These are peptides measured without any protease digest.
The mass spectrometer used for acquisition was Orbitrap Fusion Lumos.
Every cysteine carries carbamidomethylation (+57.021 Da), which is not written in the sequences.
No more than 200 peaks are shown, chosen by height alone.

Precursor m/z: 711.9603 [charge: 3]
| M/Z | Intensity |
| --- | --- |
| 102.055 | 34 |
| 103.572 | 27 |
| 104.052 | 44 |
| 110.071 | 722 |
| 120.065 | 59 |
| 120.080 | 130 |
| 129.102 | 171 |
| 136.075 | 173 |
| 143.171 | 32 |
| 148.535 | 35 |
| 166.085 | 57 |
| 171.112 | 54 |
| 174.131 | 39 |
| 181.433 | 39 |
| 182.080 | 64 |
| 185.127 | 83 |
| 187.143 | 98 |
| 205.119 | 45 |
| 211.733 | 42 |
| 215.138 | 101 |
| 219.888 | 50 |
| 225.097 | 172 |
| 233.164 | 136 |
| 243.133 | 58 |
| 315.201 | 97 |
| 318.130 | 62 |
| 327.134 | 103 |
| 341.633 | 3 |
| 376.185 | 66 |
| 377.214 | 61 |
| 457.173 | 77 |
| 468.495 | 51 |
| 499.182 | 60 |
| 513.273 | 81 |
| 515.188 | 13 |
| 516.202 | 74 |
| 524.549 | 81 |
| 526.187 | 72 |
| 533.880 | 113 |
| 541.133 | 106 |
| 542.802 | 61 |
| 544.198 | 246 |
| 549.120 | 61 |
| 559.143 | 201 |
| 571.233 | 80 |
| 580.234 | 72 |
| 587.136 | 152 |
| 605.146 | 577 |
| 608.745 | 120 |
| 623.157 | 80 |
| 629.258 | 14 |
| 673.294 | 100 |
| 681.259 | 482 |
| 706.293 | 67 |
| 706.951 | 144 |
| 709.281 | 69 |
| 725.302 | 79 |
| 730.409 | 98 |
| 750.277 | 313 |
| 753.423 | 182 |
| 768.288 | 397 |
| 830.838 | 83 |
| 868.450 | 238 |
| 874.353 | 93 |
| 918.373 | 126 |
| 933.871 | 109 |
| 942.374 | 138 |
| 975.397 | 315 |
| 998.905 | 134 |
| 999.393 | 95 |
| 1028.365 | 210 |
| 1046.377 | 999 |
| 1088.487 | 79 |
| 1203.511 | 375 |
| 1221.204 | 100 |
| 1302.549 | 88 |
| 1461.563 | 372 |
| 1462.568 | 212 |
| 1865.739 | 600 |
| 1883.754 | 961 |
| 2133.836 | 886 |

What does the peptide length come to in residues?
Residues: 19.

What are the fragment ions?
mz,ion
102.06,y1-H2O
104.05,immonium M
110.07,immonium H
120.07,y1
136.08,immonium Y
171.11,int LG
225.10,b2
457.17,b8-H2O²⁺
516.20,a5
526.19,b5-H2O
544.20,b5
571.23,b10-H2O²⁺
580.23,b10²⁺
608.75,b11²⁺
673.29,y6
681.26,b6
750.28,b7-H2O
768.29,b7
918.37,y8
933.87,b17-NH3²⁺
942.37,b17²⁺
975.40,y9
998.91,y18²⁺
999.39,b18-NH3²⁺
1028.37,b9-H2O
1046.38,b9
1088.49,y10
1203.51,y11
1461.56,b13
1462.57,b13 iso1
1865.74,b17-H2O
1883.75,b17

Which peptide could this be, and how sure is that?
HSMGMHSYDLGMNHLGDMT [very strong]

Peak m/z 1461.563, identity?
The ion observed at m/z 1461.563 is b13. It represents the first 13 residues (HSMGMHSYDLGMN), charge 1+.

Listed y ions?
y1, y6, y8, y9, y10, y11 and y18.

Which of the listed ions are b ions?
b2, b5, b6, b7, b9, b10, b11, b13 and b17.